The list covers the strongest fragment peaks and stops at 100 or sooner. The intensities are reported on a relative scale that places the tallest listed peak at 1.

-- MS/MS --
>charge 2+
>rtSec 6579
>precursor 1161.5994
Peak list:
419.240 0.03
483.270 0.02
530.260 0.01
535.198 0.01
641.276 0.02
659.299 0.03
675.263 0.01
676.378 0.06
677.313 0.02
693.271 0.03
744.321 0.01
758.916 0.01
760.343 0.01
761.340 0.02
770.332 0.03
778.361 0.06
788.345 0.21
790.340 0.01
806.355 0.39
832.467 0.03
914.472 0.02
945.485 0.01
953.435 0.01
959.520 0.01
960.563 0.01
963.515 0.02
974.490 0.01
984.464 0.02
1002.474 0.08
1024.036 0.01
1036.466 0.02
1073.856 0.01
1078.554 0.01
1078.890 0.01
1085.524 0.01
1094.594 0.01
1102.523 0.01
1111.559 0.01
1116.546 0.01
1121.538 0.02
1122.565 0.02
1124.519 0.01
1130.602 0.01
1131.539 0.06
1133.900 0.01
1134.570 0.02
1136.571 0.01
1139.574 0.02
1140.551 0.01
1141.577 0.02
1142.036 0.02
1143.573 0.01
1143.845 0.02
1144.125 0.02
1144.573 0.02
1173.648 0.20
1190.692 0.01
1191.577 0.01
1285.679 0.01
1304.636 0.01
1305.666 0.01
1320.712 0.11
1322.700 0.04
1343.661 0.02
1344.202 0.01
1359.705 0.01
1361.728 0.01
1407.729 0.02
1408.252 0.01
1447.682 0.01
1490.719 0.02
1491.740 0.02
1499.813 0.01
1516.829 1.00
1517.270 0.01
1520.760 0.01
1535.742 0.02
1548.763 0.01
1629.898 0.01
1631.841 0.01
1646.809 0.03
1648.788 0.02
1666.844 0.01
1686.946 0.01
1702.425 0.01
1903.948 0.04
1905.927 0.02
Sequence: FEEETGIPVFPIMGVGSLPFR
Probability: 0.99
Mods: none | Monoisotopic mass: 2321.1766 Da | Explained intensity: 72% | Cleavages seen: 10 of 20
Peak assignments: 419.240 -> y3 | 676.378 -> y6 | 832.467 -> y8 | 963.515 -> y9 | 1173.648 -> y11 | 1320.712 -> y12 | 1516.829 -> y14 | 758.916 -> y14++ | 1629.898 -> y15 | 1686.946 -> y16 | 535.198 -> b4 | 693.271 -> b6 | 806.355 -> b7 | 1002.474 -> b9 | 1490.719 -> b13 | 1646.809 -> b15 | 1903.948 -> b18 | 945.485 -> y9-H2O | 1499.813 -> y14-NH3 | 675.263 -> b6-H2O | 788.345 -> b7-H2O | 984.464 -> b9-H2O | 1131.539 -> b10-H2O | 778.361 -> a7

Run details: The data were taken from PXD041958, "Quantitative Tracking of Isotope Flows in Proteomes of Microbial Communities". Sample details: organism: acid mine drainage microbial community; material: biofilm; time: time point 0; setting: laboratory bioreactor, 40 °C, aerobic. The protein sample was treated with trypsin for digestion. The fragmentation method was CID, and the measurements were made on LTQ Orbitrap Velos.